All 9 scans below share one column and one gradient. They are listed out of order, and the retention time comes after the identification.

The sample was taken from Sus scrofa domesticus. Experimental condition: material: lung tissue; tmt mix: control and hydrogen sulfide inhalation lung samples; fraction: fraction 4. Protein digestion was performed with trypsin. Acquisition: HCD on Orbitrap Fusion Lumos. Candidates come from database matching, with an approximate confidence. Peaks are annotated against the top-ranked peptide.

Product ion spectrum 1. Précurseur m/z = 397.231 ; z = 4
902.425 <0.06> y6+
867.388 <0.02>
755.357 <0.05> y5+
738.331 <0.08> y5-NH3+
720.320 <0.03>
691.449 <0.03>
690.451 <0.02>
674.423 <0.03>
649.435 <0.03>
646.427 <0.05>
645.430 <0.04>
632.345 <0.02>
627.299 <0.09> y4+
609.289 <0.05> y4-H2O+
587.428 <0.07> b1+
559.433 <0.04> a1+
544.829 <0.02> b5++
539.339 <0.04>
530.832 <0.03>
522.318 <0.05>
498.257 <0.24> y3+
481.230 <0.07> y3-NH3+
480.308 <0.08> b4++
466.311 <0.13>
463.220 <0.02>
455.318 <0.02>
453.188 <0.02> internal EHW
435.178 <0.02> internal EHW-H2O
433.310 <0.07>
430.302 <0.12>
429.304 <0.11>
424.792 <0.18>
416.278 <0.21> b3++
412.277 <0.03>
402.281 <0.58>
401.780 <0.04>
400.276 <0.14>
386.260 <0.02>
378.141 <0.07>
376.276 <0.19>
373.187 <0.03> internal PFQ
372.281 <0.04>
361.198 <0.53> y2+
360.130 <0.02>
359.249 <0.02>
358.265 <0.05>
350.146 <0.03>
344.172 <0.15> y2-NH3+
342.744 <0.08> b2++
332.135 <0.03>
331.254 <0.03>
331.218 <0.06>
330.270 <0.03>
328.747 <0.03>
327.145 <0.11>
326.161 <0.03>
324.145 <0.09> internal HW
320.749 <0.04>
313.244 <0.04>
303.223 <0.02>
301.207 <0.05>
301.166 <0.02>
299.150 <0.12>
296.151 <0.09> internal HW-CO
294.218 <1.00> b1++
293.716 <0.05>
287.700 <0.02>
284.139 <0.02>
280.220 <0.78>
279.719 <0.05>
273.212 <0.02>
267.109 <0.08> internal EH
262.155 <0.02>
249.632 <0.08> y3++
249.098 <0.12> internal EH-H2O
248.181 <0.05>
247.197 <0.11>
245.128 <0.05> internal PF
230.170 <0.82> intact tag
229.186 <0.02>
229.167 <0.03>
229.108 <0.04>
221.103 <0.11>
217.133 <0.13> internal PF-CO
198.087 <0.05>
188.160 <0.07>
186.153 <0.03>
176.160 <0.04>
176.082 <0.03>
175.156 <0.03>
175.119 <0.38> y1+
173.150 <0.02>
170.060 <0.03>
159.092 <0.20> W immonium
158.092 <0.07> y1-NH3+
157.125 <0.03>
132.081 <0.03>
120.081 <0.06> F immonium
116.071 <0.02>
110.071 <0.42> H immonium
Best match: [TMT6plex]-K[TMT6plex]PFQEHWR [0.99]
Recorded at 69.3 min

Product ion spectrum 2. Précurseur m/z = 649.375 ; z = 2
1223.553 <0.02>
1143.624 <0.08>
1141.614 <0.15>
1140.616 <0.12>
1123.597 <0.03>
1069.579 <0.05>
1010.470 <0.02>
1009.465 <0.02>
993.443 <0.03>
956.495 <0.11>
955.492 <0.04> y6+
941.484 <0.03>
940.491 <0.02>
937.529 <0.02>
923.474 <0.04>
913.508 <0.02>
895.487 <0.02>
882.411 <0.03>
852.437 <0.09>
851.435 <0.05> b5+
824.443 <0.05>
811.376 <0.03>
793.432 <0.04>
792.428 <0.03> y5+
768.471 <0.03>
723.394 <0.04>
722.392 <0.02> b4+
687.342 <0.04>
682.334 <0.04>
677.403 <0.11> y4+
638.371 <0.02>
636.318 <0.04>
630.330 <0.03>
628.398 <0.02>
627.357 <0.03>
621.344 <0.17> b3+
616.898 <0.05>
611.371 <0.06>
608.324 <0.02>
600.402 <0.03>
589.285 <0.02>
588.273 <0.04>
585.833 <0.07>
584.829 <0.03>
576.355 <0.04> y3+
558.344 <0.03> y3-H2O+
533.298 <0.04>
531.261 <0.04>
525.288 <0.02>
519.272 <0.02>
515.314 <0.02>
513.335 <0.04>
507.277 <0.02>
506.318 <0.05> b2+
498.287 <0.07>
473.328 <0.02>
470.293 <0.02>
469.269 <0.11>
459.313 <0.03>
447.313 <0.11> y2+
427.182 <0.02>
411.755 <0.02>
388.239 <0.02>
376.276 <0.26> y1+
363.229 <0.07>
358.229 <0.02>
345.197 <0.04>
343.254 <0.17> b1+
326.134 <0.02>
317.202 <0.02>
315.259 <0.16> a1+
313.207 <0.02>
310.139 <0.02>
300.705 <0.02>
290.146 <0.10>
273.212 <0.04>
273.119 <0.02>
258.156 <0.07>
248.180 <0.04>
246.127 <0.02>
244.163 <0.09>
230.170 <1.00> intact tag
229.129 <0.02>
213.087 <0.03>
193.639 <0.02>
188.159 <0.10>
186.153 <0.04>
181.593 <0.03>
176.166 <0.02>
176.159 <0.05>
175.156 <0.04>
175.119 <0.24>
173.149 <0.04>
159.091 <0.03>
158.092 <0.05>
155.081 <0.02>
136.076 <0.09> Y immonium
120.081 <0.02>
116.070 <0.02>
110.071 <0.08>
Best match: [TMT6plex]-LYDTEAK[TMT6plex] [0.99]
Recorded at 80.6 min

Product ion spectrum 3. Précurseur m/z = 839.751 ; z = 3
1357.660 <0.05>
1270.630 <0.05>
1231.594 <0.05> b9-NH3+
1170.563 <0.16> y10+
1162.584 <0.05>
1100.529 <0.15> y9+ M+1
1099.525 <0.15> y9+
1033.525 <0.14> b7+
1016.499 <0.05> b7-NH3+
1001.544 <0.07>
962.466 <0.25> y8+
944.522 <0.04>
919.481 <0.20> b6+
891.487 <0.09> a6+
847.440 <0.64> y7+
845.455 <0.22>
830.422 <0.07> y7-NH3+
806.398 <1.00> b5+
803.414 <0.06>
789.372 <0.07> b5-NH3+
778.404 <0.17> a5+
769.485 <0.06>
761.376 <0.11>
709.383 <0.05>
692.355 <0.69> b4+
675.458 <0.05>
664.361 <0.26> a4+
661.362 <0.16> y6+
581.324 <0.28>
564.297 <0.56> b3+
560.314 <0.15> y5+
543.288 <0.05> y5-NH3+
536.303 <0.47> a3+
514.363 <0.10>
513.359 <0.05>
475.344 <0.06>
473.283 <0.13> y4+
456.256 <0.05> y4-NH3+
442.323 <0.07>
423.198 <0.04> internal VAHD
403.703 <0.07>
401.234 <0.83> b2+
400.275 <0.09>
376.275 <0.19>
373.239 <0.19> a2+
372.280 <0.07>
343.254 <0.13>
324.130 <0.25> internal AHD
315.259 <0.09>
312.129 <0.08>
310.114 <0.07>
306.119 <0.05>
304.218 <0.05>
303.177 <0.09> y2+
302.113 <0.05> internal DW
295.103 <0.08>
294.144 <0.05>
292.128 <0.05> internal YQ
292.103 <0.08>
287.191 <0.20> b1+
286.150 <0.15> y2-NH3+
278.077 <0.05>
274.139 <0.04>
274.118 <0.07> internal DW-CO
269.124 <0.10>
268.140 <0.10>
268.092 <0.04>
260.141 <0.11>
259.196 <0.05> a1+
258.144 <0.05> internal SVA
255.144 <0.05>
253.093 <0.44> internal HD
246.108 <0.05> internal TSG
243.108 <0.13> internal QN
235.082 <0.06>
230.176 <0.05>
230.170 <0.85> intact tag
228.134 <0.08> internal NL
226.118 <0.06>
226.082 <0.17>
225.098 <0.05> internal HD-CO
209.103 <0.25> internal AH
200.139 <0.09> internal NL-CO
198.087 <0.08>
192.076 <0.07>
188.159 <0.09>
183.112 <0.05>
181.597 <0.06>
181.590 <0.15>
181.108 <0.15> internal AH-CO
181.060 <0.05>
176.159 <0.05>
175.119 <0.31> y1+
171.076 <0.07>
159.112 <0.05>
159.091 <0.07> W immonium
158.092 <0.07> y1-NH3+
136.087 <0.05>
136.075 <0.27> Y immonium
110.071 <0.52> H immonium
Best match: [TMT6plex]-GNYQNLNQSVAHDWTSGLQR [0.99]
Recorded at 115.5 min

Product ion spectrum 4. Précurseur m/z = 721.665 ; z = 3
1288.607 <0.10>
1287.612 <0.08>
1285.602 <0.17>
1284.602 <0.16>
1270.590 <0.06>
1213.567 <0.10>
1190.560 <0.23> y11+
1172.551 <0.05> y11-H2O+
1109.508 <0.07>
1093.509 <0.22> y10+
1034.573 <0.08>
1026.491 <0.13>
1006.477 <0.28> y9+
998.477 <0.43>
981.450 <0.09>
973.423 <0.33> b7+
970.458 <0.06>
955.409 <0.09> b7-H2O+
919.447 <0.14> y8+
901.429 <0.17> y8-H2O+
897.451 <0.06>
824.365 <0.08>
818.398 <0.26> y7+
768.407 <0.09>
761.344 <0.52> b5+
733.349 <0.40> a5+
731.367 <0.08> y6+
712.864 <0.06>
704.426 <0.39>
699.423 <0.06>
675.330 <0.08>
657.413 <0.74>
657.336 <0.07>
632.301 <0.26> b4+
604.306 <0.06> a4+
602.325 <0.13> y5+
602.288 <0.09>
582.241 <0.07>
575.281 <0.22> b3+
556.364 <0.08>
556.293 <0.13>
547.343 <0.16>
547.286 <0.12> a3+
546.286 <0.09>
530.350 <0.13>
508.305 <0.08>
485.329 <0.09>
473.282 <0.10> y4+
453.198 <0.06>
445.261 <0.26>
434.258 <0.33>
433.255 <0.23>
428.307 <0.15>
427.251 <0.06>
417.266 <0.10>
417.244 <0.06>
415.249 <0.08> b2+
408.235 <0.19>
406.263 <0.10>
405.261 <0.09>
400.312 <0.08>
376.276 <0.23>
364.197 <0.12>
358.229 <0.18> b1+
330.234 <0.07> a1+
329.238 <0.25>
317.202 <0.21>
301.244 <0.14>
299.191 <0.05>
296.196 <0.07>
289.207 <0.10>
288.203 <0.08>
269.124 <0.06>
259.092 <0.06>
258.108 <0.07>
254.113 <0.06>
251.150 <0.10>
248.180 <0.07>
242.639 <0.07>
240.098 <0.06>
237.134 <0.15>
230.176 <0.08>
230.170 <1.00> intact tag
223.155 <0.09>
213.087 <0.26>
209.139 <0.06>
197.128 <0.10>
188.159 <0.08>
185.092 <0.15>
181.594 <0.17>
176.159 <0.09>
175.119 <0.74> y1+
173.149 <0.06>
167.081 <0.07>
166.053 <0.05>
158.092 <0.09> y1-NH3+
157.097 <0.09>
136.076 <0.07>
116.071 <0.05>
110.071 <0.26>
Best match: [TMT6plex]-QGC[Carbamidomethyl]GEPDPSSTSEEQVAR [0.99]
Recorded at 62.0 min

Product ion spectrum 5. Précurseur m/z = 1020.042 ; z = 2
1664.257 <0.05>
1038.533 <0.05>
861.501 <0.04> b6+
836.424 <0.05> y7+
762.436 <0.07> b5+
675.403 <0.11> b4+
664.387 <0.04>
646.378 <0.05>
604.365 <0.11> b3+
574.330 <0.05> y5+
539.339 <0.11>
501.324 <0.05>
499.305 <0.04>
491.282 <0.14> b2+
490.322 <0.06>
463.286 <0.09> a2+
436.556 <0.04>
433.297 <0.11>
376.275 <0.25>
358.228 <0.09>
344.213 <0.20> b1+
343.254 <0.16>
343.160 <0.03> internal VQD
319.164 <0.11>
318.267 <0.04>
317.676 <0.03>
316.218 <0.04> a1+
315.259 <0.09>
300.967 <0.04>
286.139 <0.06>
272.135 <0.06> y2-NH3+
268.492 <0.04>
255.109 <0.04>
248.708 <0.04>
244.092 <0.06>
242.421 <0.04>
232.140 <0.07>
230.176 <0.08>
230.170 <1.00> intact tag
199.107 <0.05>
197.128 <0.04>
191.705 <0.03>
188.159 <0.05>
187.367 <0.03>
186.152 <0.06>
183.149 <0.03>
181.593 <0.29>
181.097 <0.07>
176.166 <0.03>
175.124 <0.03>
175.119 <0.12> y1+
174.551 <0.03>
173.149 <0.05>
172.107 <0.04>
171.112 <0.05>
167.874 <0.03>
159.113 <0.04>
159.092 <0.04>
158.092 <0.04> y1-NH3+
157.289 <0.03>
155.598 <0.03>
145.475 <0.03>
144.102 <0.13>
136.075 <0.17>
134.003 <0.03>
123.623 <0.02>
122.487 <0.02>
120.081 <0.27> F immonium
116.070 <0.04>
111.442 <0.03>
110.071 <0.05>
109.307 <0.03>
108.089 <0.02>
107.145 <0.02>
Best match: [TMT6plex]-NFLASVVQDFDVSVNR [0.99]
Recorded at 155.0 min

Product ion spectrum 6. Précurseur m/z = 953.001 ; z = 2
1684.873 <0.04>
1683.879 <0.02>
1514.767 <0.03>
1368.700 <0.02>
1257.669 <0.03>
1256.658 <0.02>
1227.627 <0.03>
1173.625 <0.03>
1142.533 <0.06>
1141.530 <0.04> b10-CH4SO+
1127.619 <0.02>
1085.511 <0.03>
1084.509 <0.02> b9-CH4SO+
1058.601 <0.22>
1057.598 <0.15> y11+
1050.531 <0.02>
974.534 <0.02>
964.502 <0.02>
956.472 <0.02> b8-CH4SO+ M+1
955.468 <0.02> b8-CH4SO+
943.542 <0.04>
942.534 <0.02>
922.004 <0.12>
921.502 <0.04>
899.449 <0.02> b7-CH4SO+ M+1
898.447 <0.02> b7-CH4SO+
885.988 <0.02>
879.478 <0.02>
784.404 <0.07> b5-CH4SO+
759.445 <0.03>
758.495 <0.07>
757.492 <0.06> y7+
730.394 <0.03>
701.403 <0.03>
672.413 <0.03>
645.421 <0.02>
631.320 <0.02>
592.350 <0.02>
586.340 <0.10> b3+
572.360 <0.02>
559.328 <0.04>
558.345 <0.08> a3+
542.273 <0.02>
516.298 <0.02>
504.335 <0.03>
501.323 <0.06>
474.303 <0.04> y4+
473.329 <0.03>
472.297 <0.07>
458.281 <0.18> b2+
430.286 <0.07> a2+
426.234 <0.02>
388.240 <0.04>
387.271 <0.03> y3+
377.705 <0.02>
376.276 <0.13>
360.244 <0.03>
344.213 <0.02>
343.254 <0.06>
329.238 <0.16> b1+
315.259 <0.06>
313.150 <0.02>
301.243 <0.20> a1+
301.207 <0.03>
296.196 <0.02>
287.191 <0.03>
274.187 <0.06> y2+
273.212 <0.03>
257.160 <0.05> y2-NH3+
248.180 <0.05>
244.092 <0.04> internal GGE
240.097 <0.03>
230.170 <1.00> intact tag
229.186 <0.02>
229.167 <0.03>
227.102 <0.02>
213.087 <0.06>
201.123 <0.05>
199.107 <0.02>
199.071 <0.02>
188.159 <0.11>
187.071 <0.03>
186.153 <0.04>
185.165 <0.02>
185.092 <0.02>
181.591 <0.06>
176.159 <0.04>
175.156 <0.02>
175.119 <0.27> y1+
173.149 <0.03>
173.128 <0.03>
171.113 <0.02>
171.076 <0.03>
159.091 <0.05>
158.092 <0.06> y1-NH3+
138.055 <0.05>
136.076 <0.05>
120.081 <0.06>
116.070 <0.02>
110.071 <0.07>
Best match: [TMT6plex]-VEQM[Oxidation]DGGGEGLLSLVR [0.99]
Further peaks fit a co-eluting peptide: [TMT6plex]-IESLSSQLSNLQK[TMT6plex] (2+), giving y1+ 376.276, b2+ 472.297, y2+ 504.335, b3+ 559.328, b4+ 672.413, b5+ 759.445, b7+ 974.534
Recorded at 135.9 min

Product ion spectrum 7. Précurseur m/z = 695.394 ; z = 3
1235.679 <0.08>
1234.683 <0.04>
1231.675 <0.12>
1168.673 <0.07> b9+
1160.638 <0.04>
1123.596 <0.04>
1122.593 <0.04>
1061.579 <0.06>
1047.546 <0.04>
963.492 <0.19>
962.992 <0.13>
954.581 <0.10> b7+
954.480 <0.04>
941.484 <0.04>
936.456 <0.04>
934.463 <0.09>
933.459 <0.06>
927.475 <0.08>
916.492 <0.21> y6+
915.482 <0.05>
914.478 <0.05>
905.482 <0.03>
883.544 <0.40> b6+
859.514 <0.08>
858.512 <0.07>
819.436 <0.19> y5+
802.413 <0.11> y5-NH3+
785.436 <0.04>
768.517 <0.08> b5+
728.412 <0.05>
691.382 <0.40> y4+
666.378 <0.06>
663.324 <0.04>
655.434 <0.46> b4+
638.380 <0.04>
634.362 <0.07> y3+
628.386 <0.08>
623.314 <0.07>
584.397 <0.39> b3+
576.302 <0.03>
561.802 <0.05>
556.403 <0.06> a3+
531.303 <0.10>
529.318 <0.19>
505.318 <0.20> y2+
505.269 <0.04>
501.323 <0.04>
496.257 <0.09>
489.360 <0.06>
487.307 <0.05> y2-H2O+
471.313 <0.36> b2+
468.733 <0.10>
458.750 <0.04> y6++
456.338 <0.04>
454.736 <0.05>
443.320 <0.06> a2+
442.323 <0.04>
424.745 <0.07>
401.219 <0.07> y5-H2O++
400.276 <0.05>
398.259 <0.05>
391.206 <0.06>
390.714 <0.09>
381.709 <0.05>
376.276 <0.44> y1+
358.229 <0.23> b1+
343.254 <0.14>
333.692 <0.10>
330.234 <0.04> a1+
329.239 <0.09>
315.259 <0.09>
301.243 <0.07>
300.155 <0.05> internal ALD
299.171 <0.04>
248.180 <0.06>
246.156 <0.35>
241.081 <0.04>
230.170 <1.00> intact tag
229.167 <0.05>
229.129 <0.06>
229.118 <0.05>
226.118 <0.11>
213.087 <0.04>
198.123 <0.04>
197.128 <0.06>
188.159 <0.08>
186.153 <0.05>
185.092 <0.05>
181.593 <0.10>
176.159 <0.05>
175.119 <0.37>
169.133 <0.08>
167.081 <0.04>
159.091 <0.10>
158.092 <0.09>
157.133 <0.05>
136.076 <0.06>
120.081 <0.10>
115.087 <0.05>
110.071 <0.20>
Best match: [TMT6plex]-QLLALDAVDPQGEEK[TMT6plex] [0.99]
Recorded at 134.1 min

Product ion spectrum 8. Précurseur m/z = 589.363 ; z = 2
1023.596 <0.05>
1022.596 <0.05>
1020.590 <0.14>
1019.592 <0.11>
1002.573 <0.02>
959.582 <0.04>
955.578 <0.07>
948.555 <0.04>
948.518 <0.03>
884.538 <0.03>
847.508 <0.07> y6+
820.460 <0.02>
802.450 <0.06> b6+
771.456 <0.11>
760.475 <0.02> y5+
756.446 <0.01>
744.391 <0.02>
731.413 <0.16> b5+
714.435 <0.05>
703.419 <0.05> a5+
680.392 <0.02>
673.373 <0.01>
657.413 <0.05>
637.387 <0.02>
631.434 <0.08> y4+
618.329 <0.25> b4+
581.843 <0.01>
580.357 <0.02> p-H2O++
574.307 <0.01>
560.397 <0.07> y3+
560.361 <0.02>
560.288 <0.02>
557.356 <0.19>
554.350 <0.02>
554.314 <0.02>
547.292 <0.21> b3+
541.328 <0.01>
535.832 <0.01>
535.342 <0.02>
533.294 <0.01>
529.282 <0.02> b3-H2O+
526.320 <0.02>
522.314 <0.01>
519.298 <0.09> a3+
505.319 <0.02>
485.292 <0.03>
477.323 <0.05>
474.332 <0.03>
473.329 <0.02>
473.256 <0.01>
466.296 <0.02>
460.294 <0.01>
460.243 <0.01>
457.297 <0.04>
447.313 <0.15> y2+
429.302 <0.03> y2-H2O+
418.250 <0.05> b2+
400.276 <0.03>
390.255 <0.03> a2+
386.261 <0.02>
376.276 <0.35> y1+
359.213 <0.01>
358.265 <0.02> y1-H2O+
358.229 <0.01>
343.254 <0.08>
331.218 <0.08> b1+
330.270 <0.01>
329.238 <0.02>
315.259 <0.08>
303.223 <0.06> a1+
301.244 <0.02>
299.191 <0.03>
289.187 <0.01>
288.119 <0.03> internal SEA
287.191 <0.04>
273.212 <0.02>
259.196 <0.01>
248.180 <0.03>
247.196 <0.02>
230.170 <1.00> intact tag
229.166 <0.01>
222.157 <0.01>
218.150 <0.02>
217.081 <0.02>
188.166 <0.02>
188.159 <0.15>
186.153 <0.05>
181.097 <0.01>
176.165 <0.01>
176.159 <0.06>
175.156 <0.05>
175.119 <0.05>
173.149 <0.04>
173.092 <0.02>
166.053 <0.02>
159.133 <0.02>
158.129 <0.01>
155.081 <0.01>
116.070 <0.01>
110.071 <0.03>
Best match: [TMT6plex]-TSEALAK[TMT6plex] [0.99]
Recorded at 60.9 min

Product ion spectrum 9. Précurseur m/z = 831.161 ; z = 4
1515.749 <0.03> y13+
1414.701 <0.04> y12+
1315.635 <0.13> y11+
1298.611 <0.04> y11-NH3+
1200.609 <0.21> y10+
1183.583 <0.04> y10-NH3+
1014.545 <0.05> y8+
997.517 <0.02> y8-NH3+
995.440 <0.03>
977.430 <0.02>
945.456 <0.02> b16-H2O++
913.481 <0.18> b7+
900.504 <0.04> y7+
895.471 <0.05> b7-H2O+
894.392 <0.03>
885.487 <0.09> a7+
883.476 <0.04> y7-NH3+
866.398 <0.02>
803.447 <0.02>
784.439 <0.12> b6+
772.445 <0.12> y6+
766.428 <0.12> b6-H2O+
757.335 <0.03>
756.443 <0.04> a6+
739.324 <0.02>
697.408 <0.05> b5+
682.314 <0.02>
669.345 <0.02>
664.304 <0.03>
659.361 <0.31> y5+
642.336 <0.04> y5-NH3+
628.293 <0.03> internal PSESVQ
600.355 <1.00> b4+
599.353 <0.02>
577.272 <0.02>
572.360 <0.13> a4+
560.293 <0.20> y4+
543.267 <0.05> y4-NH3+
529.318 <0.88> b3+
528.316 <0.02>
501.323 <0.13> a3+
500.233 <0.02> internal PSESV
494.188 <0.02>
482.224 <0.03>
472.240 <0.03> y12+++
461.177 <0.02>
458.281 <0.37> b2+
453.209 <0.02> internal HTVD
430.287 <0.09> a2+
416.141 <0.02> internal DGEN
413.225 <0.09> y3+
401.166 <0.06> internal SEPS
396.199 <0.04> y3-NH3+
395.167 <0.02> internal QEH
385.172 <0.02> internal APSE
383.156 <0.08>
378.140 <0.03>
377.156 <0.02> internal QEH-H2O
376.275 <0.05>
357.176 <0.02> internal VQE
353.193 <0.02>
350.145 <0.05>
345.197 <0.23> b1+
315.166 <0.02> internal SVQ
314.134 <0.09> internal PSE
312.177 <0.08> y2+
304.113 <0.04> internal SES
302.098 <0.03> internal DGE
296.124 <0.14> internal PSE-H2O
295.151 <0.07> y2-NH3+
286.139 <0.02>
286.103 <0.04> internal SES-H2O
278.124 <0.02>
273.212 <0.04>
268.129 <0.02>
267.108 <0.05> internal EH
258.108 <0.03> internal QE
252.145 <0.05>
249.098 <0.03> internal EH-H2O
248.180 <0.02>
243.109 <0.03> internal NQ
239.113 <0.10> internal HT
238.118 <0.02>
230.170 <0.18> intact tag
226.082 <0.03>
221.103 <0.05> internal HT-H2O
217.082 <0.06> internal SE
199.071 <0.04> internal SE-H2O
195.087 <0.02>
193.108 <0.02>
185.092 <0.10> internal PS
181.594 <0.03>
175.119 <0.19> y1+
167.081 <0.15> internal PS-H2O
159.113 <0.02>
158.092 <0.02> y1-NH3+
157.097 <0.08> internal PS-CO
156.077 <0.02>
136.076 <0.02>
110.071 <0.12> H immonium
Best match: [TMT6plex]-DLAAPSEPSESVQEHTVDGENQIVFTHR [0.99]
Recorded at 108.4 min